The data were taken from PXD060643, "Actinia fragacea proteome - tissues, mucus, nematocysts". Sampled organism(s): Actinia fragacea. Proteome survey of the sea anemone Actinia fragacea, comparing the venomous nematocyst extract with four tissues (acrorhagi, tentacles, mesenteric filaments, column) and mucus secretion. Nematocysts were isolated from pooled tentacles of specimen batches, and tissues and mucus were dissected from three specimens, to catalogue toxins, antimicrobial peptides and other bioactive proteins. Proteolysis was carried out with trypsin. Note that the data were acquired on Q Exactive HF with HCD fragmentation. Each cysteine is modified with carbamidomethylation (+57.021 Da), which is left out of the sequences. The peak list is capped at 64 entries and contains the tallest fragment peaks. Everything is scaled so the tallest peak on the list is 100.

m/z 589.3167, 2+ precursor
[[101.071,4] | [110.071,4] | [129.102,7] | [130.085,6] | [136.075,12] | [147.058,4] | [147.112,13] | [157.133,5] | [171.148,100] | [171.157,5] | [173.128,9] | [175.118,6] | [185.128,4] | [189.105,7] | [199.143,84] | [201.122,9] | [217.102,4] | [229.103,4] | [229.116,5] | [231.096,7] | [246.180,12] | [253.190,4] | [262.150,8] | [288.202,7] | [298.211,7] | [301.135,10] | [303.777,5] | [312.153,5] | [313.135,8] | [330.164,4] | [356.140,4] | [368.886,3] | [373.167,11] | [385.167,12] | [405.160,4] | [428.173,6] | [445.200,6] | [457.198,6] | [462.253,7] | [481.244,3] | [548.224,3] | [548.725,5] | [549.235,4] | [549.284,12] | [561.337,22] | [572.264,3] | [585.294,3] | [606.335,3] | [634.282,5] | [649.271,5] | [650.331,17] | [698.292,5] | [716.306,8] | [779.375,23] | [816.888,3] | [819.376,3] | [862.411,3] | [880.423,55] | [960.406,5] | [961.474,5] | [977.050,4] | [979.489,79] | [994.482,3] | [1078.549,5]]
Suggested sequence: VVVTETSSEVK
Reliability: 99%
Mods: none | Elemental formula: C50H88N12O20 | Intensity explained: 68% | Cleavages seen: 9 of 10 | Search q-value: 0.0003 | Source protein: Glutamic acid-rich protein-like (LOC116293607, A0A6P8HPD5) | Position in protein: 151-161 | Residues whose order the peaks leave open: S8-E9
Identified fragments: 147.112 is y1, 246.180 is y2, 462.253 is y4, 549.284 is y5, 650.331 is y6, 779.375 is y7, 880.423 is y8, 979.489 is y9, 1078.549 is y10, 199.143 is b2, 298.211 is b3, 129.102 is y1-18, 130.085 is y1-17, 862.411 is y8-18, 961.474 is y9-18, 481.244 is y9-18(2+), 171.148 is a2, 173.128 is int. VT-28, 201.122 is int. VT, 229.116 is int. EV, 231.096 is int. TE, 312.153 is int. VTE-18, 330.164 is int. VTE, 405.160 is int. ETSS